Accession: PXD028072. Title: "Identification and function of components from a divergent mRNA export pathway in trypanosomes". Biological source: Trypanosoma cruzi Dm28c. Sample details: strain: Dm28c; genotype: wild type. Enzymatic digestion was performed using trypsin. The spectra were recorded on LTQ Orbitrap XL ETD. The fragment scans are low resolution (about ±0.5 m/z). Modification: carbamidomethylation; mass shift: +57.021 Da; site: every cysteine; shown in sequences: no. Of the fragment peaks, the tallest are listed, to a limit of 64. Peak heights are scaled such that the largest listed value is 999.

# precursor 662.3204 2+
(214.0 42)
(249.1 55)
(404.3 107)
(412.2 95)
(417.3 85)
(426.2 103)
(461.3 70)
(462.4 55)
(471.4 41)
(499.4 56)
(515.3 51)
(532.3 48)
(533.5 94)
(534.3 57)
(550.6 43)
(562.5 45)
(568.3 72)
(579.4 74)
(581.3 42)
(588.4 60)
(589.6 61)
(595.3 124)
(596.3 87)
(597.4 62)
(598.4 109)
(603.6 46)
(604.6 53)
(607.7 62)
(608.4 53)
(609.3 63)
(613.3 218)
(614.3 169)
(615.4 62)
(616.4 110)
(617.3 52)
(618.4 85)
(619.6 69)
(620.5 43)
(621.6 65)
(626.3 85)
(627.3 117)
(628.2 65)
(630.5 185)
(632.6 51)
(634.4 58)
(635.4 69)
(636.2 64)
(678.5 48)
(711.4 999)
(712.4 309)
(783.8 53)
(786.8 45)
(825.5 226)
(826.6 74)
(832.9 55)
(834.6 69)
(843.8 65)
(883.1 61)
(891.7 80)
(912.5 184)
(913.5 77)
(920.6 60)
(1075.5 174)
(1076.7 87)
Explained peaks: 404.3 [y4+], 614.3 [y6+ +PI], 711.4 [y7+ +P], 825.5 [y8+ +N], 912.5 [y9+ +S], 1075.5 [y10+ +Y], 249.1 [b2+ +TM[+15.9949]], 412.2 [b3+ +Y], 613.3 [b5+ +SN], 920.6 [b8+ +PPI], 595.3 [b5-H2O+], 615.4 [y6+ isotope], 712.4 [y7+ isotope], 826.6 [y8+ isotope], 913.5 [y9+ isotope], 1076.7 [y10+ isotope]
Likeliest peptide: TM[+15.9949]YSNPPITGAR
Confidence: 99%
Could also be: none
Molecular formula: C56H90N16O19S; Precursor mass error: -2.0 ppm; Intensity explained: 48%; Bond coverage: 6 of 11; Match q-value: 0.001; Source protein: aspartate transaminase (TCDM_00869, V5BVY2); Residues: 302-313; Order not shown by the fragments: T1-M2, P7-I8, T9-R12